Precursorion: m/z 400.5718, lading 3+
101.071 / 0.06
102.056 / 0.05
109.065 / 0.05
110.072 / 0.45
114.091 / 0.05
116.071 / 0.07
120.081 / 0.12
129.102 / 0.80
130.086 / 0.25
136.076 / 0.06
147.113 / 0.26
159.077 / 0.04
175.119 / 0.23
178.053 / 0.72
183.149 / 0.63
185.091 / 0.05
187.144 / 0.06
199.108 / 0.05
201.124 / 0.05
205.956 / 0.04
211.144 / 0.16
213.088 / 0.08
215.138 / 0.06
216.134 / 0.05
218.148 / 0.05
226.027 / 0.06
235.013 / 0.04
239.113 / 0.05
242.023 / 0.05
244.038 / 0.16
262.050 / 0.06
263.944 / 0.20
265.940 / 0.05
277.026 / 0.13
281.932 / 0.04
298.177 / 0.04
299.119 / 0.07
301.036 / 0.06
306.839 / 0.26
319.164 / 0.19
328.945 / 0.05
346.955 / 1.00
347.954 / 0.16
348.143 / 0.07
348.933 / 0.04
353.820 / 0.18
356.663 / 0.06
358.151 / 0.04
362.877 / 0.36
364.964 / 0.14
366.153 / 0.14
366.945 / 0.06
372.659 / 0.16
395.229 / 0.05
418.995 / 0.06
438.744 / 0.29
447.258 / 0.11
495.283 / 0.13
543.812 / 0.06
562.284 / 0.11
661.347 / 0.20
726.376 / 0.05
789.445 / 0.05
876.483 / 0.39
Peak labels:
- 129.102: y1-18
- 183.149: a2
- 876.483: y9
- 362.877: y11^3
- 438.744: y9^2
- 147.113: y1
- 130.086: y1-17
- 661.347: y7
- 211.144: b2
- 495.283: y10^2
- 562.284: y6
- 447.258: y5
- 543.812: y11^2
- 218.148: y2
- 201.124: y2-17
- 395.229: y8^2
- 789.445: y8
- 298.177: PIS internal
Peptide matches:
* IPISKVDASAAK (0.99)
PTMs: none
Formula: C53H94N14O17
Calculated mass: 1198.6921 Da
Matched intensity: 40%
Bond coverage: 9 of 11
Source protein: Sodium/potassium-transporting ATPase subunit alpha-4 (ATP1A4, Q13733)
Position in protein: 656-667
Taxon: Homo sapiens
Stretches of unproven order: A8-A10

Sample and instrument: organism=Homo sapiens. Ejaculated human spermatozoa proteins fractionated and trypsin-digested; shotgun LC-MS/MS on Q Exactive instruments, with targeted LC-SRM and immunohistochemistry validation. Sample details: material: ejaculated spermatozoa. Proteins were subjected to digestion with trypsin. Fragmentation = HCD.